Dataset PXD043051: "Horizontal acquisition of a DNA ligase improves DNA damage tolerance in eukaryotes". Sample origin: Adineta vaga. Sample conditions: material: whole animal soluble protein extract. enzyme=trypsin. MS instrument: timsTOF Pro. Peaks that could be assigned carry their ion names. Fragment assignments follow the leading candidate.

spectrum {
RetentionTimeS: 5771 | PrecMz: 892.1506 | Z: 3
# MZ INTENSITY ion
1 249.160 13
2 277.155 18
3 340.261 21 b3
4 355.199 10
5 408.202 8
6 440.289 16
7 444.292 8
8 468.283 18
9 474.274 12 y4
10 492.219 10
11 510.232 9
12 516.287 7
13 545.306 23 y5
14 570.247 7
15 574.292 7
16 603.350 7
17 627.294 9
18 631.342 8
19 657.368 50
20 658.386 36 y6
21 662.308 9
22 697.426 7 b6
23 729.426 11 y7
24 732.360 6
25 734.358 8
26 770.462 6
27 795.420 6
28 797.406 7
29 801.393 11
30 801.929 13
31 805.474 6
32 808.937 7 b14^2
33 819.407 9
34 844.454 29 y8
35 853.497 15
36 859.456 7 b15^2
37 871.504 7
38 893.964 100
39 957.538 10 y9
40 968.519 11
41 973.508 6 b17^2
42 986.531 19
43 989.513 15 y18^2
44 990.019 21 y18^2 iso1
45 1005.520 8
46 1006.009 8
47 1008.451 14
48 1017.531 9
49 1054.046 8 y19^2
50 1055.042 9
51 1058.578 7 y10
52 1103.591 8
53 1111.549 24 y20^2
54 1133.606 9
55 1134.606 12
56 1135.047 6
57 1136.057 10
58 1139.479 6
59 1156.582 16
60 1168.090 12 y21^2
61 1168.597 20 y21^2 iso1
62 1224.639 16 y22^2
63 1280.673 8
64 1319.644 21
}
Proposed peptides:
1) LLLLDEPTNHLDIETIDALADAIR (0.99)
Modifications: none
Formula: C118H196N30O40
Intensity explained: 34%
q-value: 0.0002
Neutral mass: 2673.430 Da
Order taken from the database: P7-E14, D21-R24